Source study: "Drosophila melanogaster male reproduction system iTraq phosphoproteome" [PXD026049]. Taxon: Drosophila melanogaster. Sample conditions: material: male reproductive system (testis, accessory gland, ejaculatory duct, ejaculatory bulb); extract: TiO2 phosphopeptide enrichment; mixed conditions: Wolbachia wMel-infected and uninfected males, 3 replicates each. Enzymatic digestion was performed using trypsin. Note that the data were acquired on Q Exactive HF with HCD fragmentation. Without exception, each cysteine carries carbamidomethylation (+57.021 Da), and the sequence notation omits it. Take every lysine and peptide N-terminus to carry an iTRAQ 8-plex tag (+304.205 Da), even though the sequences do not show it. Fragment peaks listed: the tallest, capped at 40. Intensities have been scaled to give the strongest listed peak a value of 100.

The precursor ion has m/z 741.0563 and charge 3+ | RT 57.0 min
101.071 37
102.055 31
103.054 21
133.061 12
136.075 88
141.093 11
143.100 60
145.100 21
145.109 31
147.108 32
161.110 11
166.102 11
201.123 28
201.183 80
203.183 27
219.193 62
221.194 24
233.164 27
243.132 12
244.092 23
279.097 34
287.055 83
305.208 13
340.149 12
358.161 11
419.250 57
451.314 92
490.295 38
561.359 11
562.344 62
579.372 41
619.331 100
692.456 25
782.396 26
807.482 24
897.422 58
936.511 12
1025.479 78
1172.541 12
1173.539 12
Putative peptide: NAEYDQFLEDIQK
Assignment confidence: secure, 99%
PTMs: only the fixed ones; Molecular formula: C85[13C]14H153N23[15N]2O32; Precursor mass error: -2.4 ppm; Intensity explained: 62%; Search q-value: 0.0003; Protein match: Cofilin/actin-depolymerizing factor homolog (tsr, P45594); Location: 46-58; Taxon: Drosophila melanogaster; Order not fixed by the main ion series: none
Fragment assignments: 101.071 imm. Q, 102.055 imm. E, 136.075 imm. Y, 243.132 internal LE, 244.092 internal DQ, 279.097 internal YD, 340.149 internal LED-18, 358.161 internal LED, 419.250 b1, 451.314 y1, 490.295 b2, 561.359 y2-18, 562.344 y2-17, 579.372 y2, 619.331 b3, 692.456 y3, 782.396 b4, 807.482 y4, 897.422 b5, 936.511 y5, 1025.479 b6, 1172.541 b7, 1173.539 b7 iso1